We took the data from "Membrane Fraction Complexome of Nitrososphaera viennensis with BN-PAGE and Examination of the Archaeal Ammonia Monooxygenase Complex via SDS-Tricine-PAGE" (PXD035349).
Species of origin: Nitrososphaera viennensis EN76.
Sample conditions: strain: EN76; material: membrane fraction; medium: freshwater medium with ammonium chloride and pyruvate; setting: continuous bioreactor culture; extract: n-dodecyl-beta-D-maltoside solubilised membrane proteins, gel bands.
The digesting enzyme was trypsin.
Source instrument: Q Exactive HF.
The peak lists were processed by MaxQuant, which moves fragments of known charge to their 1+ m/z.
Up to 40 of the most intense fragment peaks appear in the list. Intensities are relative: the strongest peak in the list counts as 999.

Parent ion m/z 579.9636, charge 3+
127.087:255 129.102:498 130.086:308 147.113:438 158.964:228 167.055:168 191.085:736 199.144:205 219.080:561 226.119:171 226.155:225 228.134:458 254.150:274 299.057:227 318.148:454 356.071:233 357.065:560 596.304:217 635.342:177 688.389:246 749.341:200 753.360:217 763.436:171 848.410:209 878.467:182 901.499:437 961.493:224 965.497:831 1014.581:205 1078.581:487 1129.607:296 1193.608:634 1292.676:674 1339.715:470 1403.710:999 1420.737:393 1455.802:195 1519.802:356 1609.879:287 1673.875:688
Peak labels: y1-H2O 129.102, y1-NH3 130.086, y1 147.113, a2 191.085, b2 219.080, internal VQ 228.134, b3-CH4SO 254.150, b3 318.148, b6-CH4SO 596.304, y5 635.342, y6 763.436, y7 878.467, y8-CH4SO 901.499, y8 965.497, y9-CH4SO 1014.581, y9 1078.581, y10-CH4SO 1129.607, y10 1193.608, y11 1292.676, y12-NH3 1403.710, y12 1420.737, y13-CH4SO 1455.802, y13 1519.802
Top hit: M(+15.99)AVQVDISDKDM(+15.99)LLK
Match confidence: almost certain
Monoisotopic mass: 1736.8689 Da
Precursor mass error: +0.1 ppm
Share of listed intensity explained: 67%
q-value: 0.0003
Protein match: Archaeal thermosome (ths5, A0A060HJE7)
Position in protein: 146-160
Protein's organism: Nitrososphaera viennensis
Order not shown by the fragments: M1-A2, D11-L14